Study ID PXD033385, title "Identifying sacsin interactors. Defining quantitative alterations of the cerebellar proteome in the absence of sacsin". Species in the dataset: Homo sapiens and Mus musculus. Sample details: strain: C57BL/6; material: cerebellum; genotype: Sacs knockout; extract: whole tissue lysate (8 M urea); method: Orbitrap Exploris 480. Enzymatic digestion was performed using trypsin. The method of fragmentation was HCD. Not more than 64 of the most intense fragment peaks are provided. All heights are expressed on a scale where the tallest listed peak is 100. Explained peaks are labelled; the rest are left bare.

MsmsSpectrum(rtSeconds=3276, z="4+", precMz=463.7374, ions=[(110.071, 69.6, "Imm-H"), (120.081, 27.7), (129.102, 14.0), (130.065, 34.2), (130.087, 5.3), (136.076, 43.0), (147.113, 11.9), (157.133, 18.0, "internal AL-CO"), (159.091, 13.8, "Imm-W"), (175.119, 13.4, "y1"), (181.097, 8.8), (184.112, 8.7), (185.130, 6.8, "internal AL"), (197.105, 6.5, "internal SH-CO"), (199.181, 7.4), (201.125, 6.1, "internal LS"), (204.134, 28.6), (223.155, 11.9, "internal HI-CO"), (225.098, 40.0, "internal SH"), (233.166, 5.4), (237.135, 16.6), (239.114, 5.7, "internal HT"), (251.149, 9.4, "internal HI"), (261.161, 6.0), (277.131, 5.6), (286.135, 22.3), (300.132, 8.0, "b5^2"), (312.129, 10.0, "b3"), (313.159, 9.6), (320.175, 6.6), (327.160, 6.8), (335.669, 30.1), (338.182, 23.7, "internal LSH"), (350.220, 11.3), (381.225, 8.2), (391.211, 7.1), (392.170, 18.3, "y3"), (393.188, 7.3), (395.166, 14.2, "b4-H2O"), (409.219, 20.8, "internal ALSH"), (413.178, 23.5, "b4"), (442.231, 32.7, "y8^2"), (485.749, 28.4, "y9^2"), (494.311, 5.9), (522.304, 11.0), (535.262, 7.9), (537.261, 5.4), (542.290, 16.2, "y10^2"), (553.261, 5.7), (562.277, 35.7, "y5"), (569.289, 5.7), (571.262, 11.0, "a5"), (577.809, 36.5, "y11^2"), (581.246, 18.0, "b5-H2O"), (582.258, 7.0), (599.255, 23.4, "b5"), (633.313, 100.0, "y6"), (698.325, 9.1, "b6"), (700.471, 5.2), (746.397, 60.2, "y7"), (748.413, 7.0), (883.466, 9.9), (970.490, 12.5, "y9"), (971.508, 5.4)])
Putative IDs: {"SSHTWVALSHIAGLCNR": "very high, 99%"}
Elemental formula: C80H126N26O23S
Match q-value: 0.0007
Measured neutral mass: 1850.920 Da